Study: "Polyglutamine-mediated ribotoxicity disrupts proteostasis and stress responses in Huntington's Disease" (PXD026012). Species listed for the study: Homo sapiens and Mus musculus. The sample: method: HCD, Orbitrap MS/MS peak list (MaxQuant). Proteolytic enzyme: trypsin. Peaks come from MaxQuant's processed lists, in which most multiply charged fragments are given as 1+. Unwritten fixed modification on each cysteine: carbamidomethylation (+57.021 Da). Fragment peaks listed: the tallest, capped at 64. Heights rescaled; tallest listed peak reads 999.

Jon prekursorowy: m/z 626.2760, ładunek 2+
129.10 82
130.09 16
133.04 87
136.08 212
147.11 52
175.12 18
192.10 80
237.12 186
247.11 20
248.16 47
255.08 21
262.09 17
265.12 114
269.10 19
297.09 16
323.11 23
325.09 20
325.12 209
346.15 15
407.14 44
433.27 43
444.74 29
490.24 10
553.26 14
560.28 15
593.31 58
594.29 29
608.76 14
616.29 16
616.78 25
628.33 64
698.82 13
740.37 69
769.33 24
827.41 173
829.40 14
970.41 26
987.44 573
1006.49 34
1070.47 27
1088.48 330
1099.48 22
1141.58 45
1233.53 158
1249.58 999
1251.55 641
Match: YTCSFCGKTK
Probability: 99%
Lower-ranked matches: none
Mods: only the fixed ones; Calculated mass: 1250.5424 Da; Bonds covered: 8 of 9; Measured neutral mass: 1250.537 Da
Peak assignments:
| m/z | ion |
|---|---|
| 147.11 | y1 |
| 248.16 | y2 |
| 433.27 | y4 |
| 593.31 | y5 |
| 740.37 | y6 |
| 827.41 | y7 |
| 987.44 | y8 |
| 1088.48 | y9 |
| 265.12 | b2 |
| 129.10 | y1-H2O |
| 130.09 | y1-NH3 |
| 970.41 | y8-NH3 |
| 1070.47 | y9-H2O |
| 247.11 | b2-H2O |
| 407.14 | b3-H2O |
| 237.12 | a2 |
| 1251.55 | precursor |
| 262.09 | int(TC) |
| 346.15 | int(CGK) |
| 133.04 | imm(C(cam)) |
| 136.08 | imm(Y) |